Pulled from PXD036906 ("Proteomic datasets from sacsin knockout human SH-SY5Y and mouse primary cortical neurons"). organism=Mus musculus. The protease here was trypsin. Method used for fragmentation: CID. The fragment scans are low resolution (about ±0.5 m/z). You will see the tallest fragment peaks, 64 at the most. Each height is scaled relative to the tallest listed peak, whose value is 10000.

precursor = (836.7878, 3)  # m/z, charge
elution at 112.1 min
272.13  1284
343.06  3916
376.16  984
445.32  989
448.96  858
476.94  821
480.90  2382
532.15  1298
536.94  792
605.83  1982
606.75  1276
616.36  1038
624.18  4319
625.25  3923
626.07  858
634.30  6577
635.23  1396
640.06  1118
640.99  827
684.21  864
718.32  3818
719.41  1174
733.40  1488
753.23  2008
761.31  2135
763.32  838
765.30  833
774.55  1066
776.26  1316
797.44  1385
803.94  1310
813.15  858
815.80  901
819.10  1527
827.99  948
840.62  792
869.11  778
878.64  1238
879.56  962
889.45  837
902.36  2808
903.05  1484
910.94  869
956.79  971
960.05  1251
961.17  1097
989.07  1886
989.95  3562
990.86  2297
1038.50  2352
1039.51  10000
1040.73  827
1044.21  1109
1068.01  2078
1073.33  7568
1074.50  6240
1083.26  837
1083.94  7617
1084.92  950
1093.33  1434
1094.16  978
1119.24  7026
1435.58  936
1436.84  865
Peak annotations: y2 (272.13) | y3 (343.06) | b3-NH3 (532.15) | b8++ (536.94) | y6 (624.18) | y13++ (718.32) | y7 (753.23) | b12++ (761.31) | b5 (776.26) | b14-H2O++ (869.11) | b14++ (878.64) | b6 (889.45) | y10 (1044.21) | b8 (1073.33) | b8 isotope (1074.50) | b18++ (1083.94) | b19++ (1119.24) | y13 (1435.58)
Peptide call: [TMT6plex]-N[Deamidated]GFLNLALPFFGFSEPLAAPR - 85%; else [TMT6plex]-NGFLN[Deamidated]LALPFFGFSEPLAAPR - 10%
These differ only in where the modification sits.
Modifications: a TMT 6/10/11-plex tag on the N-terminus and deamidation on N1; Elemental formula: C118[13C]4H179N26[15N]O30; Mass error: -0.0 ppm; Explained intensity: 41%; Protein's organism: Mus musculus